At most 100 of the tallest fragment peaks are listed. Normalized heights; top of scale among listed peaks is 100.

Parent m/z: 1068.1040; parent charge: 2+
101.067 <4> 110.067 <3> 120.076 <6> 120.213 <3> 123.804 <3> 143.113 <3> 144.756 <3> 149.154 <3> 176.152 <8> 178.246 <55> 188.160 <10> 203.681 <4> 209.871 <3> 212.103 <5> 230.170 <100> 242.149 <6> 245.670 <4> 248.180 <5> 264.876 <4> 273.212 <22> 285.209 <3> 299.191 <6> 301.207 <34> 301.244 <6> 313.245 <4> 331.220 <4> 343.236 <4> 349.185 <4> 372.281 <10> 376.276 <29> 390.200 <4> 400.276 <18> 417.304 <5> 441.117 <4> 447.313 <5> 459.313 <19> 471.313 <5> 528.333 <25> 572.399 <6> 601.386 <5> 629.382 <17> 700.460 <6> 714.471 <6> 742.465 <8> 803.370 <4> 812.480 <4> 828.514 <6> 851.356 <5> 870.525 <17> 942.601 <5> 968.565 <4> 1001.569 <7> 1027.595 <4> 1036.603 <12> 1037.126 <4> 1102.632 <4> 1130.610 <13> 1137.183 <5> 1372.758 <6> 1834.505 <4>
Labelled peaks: 230.17: intact tag; 273.21: a1; 301.21: b1; 372.28: a2; 376.28: y1; 400.28: b2; 459.31: y2-64; 528.33: b3; 572.40: y3-64; 601.39: a4; 629.38: b4; 700.46: y4-64; 714.47: a5; 742.47: b5; 828.51: y5-64; 870.53: b6; 1001.57: b7; 1130.61: b8
Best match: [TMT6plex]-AVQTLQMELQQIM[Oxidation]K[TMT6plex] (firm)
Modifications: a TMT 6/10/11-plex tag on the N-terminus, oxidation on M13 and a TMT 6/10/11-plex tag on K14
Calculated monoisotopic mass: 2134.1896 Da
Mass error: +1.8 ppm
Backbone bonds with an ion: 9 of 13
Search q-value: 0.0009
Protein match: Glutamine--fructose-6-phosphate aminotransferase [isomerizing] 1 (GFPT1, Q06210)
Location: 323-336
Observed mass: 2134.193 Da
Order not shown by the fragments: L9-M13

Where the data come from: The biological source of the sample is Homo sapiens. Sample details: material: secretome (cell culture supernatant). The digest was prepared with trypsin. The mass spectrometer was Q Exactive.